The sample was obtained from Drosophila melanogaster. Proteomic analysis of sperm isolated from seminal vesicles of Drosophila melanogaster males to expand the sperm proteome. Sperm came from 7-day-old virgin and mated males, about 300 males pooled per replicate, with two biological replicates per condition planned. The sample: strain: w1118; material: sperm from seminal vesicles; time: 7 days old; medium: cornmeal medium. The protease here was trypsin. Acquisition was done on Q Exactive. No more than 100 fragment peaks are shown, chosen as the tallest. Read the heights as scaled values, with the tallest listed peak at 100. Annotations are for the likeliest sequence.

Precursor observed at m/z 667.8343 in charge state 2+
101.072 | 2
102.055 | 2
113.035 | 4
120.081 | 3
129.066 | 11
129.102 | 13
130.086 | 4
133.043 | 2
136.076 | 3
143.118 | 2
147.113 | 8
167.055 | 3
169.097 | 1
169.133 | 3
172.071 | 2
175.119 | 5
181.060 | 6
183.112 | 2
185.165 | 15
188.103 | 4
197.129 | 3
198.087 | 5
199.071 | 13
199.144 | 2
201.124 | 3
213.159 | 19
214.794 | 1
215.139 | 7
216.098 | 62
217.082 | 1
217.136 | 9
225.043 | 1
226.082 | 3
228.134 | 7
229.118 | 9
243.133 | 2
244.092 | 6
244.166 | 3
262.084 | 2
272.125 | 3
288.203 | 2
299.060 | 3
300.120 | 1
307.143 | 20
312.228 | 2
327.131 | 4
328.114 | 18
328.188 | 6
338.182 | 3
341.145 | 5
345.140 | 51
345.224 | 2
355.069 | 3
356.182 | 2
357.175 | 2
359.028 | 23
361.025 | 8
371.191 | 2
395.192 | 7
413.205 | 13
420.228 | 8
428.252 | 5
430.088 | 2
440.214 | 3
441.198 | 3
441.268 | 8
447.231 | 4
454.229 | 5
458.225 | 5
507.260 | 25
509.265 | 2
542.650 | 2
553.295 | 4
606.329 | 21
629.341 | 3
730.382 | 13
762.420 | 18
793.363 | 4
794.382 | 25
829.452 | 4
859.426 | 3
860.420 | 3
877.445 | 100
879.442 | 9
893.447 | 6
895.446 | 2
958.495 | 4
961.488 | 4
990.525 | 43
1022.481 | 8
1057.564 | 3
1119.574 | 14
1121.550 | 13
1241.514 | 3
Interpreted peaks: y1 +K = 147.11; y2 +C[Carbamidomethyl] = 307.14; y3 +L = 420.23; y4 +S = 507.26; y5 +V = 606.33; y7 +GV = 762.42; y8 +N[Deamidated] = 877.45; y9 +L = 990.53; y10 +E = 1119.57; b2 +TN = 216.10; b3 +E = 345.14; b4 +L = 458.23; y1-H2O = 129.10; y1-NH3 = 130.09; y8-H2O = 859.43; y8-NH3 = 860.42; b2-H2O = 198.09; b2-NH3 = 199.07; b3-H2O = 327.13; b3-NH3 = 328.11; b4-H2O = 440.21; b4-NH3 = 441.20; a2 = 188.10; internal SL-H2O = 183.11; internal VV = 199.14; internal SL = 201.12; internal EL-CO = 215.14; internal NE-H2O = 226.08; internal LN[Deamidated] = 229.12; internal EL = 243.13; internal NE = 244.09; internal N[Deamidated]GV = 272.13; internal NEL = 357.18; internal N[Deamidated]GVV = 371.19; imm E = 102.06; imm C(cam) = 133.04
Best hit: TNELN[Deamidated]GVVSLC[Carbamidomethyl]K, probability 0.99
Bonds covered: 9 of 11 | Order not fixed by the main ion series: T1-N2, G6-V7